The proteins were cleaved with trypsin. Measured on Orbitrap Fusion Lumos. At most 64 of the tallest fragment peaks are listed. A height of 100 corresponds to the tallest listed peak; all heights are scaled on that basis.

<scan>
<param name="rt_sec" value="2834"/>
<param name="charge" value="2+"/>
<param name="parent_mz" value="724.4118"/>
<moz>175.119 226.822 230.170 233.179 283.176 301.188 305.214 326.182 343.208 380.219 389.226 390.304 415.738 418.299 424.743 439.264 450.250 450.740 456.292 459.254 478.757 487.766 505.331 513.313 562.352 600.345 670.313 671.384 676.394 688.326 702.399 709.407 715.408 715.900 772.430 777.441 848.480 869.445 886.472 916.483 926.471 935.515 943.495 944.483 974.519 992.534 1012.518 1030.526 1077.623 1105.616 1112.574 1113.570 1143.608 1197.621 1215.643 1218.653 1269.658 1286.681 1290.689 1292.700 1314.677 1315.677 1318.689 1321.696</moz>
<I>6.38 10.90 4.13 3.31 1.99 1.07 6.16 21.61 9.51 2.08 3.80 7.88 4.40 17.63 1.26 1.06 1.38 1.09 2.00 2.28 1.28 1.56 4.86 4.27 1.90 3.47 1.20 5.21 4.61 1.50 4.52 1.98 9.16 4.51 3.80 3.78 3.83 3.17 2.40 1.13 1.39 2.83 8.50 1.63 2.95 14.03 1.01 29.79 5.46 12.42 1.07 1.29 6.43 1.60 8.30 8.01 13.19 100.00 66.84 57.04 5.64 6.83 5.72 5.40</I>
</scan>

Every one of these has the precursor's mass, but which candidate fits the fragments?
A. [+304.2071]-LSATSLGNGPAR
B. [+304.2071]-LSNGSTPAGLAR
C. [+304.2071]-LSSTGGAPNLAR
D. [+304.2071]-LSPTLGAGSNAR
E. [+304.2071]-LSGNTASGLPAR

Option E.

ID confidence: 99%
Peak annotations: y1 = 175.119 | y3 = 343.208 | y4 = 456.292 | y5 = 513.313 | y6 = 600.345 | y7 = 671.384 | y8 = 772.430 | y9 = 886.472 | y10 = 943.495 | y11 = 1030.526 | b1 = 418.299 | b2 = 505.331 | b3 = 562.352 | b4 = 676.394 | b5 = 777.441 | b6 = 848.480 | b7 = 935.515 | b8 = 992.534 | b9 = 1105.616 | y3-17 = 326.182 | y4-17 = 439.264 | y9-17 = 869.445 | y10-17 = 926.471 | y11-18 = 1012.518 | b8-18 = 974.519 | a1 = 390.304 | a9 = 1077.623 | parent-18^2 = 715.408 | parent-17^2 = 715.900 | whole tag = 305.214